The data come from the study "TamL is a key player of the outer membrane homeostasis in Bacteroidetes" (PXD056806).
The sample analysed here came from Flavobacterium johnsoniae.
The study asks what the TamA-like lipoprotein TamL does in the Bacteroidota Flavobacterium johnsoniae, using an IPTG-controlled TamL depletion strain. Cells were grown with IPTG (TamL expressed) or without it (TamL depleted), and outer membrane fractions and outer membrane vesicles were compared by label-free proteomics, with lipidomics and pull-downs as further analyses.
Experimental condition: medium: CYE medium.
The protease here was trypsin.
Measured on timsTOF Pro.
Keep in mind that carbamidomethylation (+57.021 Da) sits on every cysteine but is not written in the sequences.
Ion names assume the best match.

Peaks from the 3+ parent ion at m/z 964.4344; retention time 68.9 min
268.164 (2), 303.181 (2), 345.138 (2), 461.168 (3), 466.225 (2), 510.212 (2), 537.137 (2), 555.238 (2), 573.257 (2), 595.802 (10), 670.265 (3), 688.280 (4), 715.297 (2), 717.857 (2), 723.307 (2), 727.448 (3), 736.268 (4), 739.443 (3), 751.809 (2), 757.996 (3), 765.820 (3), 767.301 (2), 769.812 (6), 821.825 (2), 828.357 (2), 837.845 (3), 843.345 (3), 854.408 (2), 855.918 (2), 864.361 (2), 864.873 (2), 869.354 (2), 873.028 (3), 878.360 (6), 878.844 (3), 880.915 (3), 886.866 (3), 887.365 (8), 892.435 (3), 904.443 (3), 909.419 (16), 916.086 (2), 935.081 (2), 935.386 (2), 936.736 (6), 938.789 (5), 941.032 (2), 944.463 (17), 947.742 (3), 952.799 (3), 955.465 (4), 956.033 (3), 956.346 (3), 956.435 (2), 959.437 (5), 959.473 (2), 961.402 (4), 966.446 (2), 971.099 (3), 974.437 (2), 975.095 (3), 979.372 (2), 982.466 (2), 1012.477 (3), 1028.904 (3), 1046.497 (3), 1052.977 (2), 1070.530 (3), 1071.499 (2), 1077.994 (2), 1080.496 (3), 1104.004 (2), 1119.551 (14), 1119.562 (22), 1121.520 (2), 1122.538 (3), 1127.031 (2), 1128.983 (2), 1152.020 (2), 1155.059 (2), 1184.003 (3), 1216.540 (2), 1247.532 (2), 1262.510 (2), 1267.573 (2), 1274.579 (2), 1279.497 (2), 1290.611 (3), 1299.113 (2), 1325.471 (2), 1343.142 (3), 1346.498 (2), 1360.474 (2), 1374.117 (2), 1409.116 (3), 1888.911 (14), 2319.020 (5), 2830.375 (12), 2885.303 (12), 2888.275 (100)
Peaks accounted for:
1119.562 → y9
909.419 → y7
595.802 → y10^2
878.360 → b15-NH3^2
769.812 → b13^2
2319.020 → y19
688.280 → b6
670.265 → b6-H2O
886.866 → b15^2
303.181 → y2
935.386 → b16^2
555.238 → b5-H2O
345.138 → b3
855.918 → y14^2
573.257 → b5
1216.540 → y20^2
Assignment: ENTDIDTDNYDKNYAPIGDTFWQR
How sure: 90%
Calculated monoisotopic mass: 2890.2682 Da; Mass error: +4.6 ppm; Protein's organism: Flavobacterium johnsoniae; Precursor neutral mass: 2890.281 Da